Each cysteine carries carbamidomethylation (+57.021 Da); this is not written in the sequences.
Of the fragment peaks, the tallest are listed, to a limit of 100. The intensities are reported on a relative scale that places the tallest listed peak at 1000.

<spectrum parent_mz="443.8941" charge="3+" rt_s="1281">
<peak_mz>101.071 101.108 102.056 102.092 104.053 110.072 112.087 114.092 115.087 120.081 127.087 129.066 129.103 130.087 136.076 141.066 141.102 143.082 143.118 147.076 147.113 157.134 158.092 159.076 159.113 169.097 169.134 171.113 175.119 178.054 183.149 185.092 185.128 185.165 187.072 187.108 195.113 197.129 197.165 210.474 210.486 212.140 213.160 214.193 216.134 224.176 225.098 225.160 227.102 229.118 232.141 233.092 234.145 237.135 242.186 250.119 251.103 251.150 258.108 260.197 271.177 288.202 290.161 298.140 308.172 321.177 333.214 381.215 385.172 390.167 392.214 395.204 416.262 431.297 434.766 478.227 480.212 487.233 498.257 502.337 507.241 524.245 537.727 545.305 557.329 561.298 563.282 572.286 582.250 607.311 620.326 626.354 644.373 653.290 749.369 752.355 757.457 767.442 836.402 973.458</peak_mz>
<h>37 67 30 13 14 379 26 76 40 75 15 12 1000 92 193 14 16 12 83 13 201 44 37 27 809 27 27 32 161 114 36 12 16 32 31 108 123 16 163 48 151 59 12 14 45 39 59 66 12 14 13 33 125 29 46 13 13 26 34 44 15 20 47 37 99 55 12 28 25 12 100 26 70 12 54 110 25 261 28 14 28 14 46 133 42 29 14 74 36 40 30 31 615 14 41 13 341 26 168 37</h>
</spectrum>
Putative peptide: SVAVHSEIDASSK
Estimated probability: 99%
Modifications: none; Molecular formula: C55H92N16O22; Calculated monoisotopic mass: 1328.6572 Da; Cleavages seen: 10 of 12; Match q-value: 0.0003; Neutral mass: 1328.660 Da
Ion assignments: 101.108 [immonium K], 102.056 [immonium E], 110.072 [immonium H], 129.103 [y1-H2O], 130.087 [y1-NH3], 147.113 [y1], 159.113 [a2], 169.097 [b2-H2O], 187.108 [b2], 216.134 [y2-H2O], 234.145 [y2], 308.172 [int(AVH)], 321.177 [y3], 392.214 [y4], 395.204 [int(AVHS)], 478.227 [y9-H2O 2+], 487.233 [y9 2+], 507.241 [y5], 563.282 [y11-H2O 2+], 572.286 [y11 2+], 620.326 [y6], 749.369 [y7], 836.402 [y8], 973.458 [y9]

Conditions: Sample species: Macrostomum lignano. Digested with trypsin. Measured on Q Exactive (HCD).